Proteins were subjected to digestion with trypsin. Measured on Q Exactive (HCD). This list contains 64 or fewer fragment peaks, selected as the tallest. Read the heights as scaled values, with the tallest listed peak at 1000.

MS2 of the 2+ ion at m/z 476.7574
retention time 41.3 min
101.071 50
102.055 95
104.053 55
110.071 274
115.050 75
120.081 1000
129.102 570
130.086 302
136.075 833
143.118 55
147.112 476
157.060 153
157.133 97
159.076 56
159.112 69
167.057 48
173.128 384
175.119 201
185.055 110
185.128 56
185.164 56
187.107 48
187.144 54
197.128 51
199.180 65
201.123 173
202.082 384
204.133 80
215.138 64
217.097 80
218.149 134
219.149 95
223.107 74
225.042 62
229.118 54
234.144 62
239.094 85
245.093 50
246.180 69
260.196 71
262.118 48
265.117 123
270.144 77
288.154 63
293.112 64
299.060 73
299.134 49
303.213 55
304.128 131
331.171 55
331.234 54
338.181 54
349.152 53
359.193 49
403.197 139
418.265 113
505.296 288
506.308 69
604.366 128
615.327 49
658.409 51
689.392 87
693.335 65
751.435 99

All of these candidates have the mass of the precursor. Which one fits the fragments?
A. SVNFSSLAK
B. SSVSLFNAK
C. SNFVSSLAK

Candidate C, SNFVSSLAK.

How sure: very high
Assigned peaks:
* 120.081 = imm(F)
* 129.102 = y1-H2O
* 147.112 = y1
* 202.082 = b2
* 130.086 = y1-NH3
* 505.296 = y5
* 201.123 = y2-NH3
* 218.149 = y2
* 604.366 = y6
* 418.265 = y4
* 185.055 = b2-NH3
* 751.435 = y7
* 270.144 = internal SSL-H2O
* 288.154 = internal SSL
* 331.234 = y3
* 349.152 = b3
* 359.193 = internal SSLA